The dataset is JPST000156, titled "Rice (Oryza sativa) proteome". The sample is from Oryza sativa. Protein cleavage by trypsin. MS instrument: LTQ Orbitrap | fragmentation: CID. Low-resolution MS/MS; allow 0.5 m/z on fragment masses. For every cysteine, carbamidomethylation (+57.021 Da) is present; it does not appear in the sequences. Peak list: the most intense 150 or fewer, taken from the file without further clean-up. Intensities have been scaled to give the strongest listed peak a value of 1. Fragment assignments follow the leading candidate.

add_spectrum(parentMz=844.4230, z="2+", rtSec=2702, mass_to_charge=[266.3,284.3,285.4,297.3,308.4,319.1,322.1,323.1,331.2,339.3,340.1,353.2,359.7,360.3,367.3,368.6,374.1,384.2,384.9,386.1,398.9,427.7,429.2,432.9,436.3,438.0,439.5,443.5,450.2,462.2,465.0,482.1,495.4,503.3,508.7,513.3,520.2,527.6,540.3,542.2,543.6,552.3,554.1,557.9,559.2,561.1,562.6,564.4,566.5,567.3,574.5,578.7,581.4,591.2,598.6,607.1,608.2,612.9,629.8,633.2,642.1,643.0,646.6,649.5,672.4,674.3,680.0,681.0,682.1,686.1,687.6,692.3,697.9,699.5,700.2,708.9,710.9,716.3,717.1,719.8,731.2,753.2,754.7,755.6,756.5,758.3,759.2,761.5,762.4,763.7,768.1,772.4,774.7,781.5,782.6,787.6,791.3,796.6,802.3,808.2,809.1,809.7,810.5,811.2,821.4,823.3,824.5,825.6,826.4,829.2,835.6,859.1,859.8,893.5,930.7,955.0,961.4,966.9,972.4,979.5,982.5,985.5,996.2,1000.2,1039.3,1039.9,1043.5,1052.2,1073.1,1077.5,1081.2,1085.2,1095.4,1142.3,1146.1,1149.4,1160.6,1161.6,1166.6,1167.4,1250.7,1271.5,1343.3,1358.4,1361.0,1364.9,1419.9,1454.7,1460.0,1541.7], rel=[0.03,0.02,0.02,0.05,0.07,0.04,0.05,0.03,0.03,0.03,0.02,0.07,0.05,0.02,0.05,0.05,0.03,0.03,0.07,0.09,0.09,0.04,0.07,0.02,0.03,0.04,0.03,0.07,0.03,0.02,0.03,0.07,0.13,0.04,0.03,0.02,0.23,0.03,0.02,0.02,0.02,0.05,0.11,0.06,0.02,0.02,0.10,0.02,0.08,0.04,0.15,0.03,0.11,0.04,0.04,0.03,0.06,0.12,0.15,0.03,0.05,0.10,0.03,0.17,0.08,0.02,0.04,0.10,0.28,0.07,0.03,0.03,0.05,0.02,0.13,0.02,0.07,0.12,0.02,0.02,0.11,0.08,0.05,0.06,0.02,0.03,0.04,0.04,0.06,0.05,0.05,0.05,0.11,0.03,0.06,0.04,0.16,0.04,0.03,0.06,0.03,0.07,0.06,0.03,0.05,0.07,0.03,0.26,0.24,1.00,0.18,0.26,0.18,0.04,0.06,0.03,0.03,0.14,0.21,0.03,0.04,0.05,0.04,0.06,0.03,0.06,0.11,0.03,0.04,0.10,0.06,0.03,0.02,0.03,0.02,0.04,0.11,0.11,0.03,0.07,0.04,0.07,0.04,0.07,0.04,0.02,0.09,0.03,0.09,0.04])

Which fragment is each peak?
{"649.5": "y6", "762.4": "y7 +L", "972.4": "y9 +LP", "1043.5": "y10 +A", "429.2": "b4", "716.3": "b7 +ESA", "829.2": "b8 +L", "1167.4": "b11 +PLQ", "1454.7": "b14 +TSV", "540.3": "b5-H2O", "811.2": "b8-H2O", "1149.4": "b11-H2O", "835.6": "prec-H2O++", "717.1": "b7 isotope"}

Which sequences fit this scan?
1) EAEVESALPLQTSVSQ (confidence 99%)

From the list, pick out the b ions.
b4, b7, b8, b11 and b14.

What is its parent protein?
Os08g0204632 protein (Os08g0204632, A0A0P0XCU0), residues 143 to 158 (other genes whose proteins hold it: 4).

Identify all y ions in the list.
y6, y7, y9 and y10.